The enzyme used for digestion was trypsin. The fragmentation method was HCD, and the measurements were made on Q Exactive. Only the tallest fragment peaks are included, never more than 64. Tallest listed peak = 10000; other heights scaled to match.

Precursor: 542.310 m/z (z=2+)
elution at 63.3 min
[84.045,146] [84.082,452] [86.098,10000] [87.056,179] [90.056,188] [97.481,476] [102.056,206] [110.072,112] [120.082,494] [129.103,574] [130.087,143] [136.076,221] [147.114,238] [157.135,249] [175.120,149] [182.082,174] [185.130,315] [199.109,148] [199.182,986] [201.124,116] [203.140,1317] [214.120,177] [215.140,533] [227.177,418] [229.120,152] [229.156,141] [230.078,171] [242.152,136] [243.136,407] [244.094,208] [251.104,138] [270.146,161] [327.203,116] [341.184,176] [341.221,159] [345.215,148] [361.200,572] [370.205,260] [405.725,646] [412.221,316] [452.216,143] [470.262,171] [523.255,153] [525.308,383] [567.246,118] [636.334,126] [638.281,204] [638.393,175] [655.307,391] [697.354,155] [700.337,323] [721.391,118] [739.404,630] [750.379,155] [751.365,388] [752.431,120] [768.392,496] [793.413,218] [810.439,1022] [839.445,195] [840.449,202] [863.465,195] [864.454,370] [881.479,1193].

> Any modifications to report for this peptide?
Modifications to report: none.

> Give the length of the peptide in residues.
Its length is 11 residues.

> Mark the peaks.
84.045: immonium E-H2O | 86.098: immonium L/I | 87.056: immonium N | 90.056: y1 | 102.056: immonium E | 185.130: y2-H2O | 199.109: PT internal | 199.182: a2 | 203.140: y2 | 214.120: AAA internal | 227.177: b2 | 244.094: NE internal | 270.146: PTA internal | 327.203: y4-H2O | 341.184: PTAA internal | 341.221: b3 | 345.215: y4 | 412.221: PTAAA internal | 470.262: b4 | 525.308: PTAAAI internal | 721.391: b7-H2O | 739.404: b7 | 793.413: b8-NH3 | 810.439: b8 | 863.465: b9-H2O | 864.454: b9-NH3 | 881.479: b9

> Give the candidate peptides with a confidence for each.
IINEPTAAAIA
Match probability: 0.95
Alternatives: none